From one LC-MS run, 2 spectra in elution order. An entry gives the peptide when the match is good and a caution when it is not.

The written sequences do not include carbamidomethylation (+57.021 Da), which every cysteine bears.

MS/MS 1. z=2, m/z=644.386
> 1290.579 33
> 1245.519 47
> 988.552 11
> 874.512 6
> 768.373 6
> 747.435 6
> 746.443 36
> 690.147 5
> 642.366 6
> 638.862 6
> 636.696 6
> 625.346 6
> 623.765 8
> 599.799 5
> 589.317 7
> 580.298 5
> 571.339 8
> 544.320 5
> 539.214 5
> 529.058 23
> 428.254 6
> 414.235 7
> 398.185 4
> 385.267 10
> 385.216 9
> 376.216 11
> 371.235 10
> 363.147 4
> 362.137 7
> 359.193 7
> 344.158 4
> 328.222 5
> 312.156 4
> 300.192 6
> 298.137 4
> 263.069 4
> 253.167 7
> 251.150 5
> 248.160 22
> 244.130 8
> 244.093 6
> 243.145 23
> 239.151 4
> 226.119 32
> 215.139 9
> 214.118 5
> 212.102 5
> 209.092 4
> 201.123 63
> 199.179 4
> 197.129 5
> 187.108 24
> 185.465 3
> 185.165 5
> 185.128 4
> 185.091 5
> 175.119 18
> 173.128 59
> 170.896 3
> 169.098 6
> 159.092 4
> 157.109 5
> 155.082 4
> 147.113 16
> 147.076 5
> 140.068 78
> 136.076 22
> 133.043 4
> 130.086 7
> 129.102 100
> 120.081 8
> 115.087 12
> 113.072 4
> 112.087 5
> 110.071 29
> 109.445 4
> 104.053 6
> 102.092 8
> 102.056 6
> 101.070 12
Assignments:
y1 +K	147.113
y2 +T	248.160
y3 +Q	376.216
y7	746.443
y10++ +VNK	544.320
b2 +SL	201.123
b3 +V	300.192
b4 +N	414.235
b11++	571.339
y1-H2O	129.102
y1-NH3	130.086
y3-NH3	359.193
a2	173.128
imm. Q	101.070
Potential peptides:
1) SLVNKGTLVQTK: high
Chemical formula: C56H102N16O18
Calculated mass: 1286.7558 Da

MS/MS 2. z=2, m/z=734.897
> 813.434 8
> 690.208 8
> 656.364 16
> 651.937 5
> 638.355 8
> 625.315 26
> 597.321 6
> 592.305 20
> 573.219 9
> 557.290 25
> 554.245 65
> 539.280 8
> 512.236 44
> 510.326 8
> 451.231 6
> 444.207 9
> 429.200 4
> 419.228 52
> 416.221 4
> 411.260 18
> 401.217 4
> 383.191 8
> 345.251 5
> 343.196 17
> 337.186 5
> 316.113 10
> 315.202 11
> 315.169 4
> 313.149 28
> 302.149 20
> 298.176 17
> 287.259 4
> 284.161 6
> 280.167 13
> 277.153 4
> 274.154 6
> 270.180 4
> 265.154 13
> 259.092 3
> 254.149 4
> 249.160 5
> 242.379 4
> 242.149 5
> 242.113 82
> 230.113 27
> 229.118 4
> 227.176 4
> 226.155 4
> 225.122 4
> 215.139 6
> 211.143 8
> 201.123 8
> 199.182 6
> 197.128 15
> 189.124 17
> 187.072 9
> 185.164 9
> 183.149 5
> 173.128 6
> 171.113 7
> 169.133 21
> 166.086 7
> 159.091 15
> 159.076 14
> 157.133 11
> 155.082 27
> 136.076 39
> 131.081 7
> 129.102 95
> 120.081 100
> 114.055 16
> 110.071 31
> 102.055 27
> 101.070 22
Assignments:
y2 +LG	189.124
y8	813.434
b2 +TG	159.076
b3 +A	230.113
b4 +I	343.196
b6 +VD	557.290
b7 +V	656.364
y2-H2O	171.113
b6-H2O	539.280
b7-H2O	638.355
a2	131.081
a4	315.202
imm. E	102.055
Potential peptides:
1) TGAIVDVPVGEELLG: moderate

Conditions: Sample organism: Mus musculus. Experimental condition: extract: 80% acetonitrile supernatant, HLB solid phase extraction, reduced and alkylated peptides. There was no protease digestion in this experiment. Analysis was carried out on Q Exactive.